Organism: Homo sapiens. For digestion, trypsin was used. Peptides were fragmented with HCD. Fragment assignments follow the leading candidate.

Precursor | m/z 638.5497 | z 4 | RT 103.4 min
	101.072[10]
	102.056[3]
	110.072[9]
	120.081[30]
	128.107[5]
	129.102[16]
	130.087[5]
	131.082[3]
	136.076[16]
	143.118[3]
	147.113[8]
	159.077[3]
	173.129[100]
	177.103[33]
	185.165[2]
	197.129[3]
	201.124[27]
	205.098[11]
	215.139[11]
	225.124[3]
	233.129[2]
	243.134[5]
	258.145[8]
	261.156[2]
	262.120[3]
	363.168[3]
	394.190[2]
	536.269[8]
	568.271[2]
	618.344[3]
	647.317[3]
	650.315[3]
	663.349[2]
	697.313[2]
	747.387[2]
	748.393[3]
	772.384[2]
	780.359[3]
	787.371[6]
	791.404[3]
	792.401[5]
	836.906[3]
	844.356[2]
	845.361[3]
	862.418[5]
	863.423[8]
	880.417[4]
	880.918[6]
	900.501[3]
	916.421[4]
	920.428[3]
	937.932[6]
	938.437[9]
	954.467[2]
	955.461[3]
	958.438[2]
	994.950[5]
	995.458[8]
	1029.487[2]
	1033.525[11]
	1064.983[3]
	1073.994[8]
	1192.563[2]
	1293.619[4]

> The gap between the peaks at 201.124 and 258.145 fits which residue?
For a gap of 57.021, the match is glycine (G), with residue mass 57.021.

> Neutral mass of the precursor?
That works out to 2550.170 Da: (m/z − 1.00728) × 4.

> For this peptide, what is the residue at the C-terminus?
It is lysine (K).

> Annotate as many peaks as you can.
102.056 Imm-E, 110.072 Imm-H, 120.081 Imm-F, 129.102 y1-H2O, 130.087 y1-NH3, 131.082 int GT-CO, 136.076 Imm-Y, 147.113 y1, 159.077 int GT, 173.129 a2, 177.103 int GF-CO, 197.129 int IT-H2O, 201.124 b2, 205.098 int GF, 215.139 int IT, 225.124 int LE-H2O, 243.134 int LE, 258.145 b3, 262.120 int GFG, 363.168 int GFGT, 394.190 y6²⁺, 536.269 y4, 647.317 y10²⁺, 650.315 y5, 697.313 y17³⁺, 772.384 y12²⁺, 787.371 y6, 836.906 y13²⁺, 880.417 y14²⁺, 880.918 y14²⁺ M+1, 916.421 y7, 937.932 y15²⁺, 938.437 y15²⁺ M+1, 994.950 y16²⁺, 995.458 y16²⁺ M+1, 1029.487 y8, 1064.983 y18-H2O²⁺, 1073.994 y18²⁺, 1192.563 y9, 1293.619 y10

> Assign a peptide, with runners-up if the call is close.
TVGFGTNN(deam)SEHITYLEHNPYEK [90%] or TVGFGTN(deam)NSEHITYLEHNPYEK [5%]
Too few site-determining ions to place the modification firmly.

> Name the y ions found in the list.
y1, y4, y5, y6, y7, y8, y9, y10, y12, y13, y14, y15, y16, y17 and y18.

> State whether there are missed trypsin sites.
None.

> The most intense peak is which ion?
m/z 173.129 is identified as a2, representing the first 2 residues (TV), charge 1+, minus CO.

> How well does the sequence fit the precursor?
Using the theoretical m/z of 638.5489, one obtains an error of +1.3 ppm.